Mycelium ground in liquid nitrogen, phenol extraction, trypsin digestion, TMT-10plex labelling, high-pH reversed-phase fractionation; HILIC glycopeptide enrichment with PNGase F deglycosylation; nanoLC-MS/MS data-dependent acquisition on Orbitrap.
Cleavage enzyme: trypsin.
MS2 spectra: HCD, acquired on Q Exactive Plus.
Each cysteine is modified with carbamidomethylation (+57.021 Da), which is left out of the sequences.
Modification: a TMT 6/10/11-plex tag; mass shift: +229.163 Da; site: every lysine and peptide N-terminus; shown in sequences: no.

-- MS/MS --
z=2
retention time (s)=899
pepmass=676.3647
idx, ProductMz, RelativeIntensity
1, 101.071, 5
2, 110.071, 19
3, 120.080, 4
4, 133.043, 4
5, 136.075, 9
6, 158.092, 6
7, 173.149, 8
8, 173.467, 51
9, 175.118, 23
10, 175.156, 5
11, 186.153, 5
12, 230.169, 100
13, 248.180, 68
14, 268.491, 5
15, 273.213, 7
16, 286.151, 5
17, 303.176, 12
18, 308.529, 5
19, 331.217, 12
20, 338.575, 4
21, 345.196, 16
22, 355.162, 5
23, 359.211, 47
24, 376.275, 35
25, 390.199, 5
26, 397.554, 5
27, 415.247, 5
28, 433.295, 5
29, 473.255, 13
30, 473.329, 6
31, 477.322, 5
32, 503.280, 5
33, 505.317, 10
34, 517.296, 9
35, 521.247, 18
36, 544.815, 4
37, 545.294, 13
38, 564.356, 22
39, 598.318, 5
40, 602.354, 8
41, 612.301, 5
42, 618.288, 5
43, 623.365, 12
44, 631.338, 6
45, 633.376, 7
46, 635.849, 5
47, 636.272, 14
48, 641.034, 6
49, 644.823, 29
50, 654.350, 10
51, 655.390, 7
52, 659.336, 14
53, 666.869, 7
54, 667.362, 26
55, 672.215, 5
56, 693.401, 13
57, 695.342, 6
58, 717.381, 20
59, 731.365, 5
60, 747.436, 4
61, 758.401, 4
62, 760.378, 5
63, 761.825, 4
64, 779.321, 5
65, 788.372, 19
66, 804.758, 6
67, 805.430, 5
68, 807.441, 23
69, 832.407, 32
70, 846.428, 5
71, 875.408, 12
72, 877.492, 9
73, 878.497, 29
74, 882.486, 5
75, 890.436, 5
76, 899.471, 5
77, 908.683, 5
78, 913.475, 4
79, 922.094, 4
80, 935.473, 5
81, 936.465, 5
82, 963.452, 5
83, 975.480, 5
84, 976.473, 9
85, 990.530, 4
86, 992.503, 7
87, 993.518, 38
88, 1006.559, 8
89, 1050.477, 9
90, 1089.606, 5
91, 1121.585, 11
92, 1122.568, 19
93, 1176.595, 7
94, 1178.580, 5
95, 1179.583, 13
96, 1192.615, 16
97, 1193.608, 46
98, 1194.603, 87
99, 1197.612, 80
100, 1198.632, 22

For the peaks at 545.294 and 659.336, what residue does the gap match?
The peaks are 114.042 apart, matching asparagine (N) with residue mass 114.043.

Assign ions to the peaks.
- y1 +K, 376.275
- y2 +T, 477.322
- y3 +S, 564.356
- y4 +E, 693.401
- y5 +N, 807.441
- y6 +W, 993.518
- b1 +E, 359.211
- b2 +W, 545.294
- b3 +N, 659.336
- b4 +E, 788.372
- b5 +S, 875.408
- a1, 331.217
- a2, 517.296
- a3, 631.338
- a4, 760.378
- prec-H2O²⁺, 667.362
- intact tag, 230.169

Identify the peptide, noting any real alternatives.
1) EWNESTK (confidence 0.99)

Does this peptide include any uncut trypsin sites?
None were missed.

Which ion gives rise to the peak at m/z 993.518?
Assignment for m/z 993.518: y6, i.e. the last 6 residues (WNESTK), charge 1+.

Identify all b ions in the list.
b1, b2, b3, b4 and b5.

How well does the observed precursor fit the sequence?
Calculation gives m/z 676.3665, hence an error of -2.7 ppm.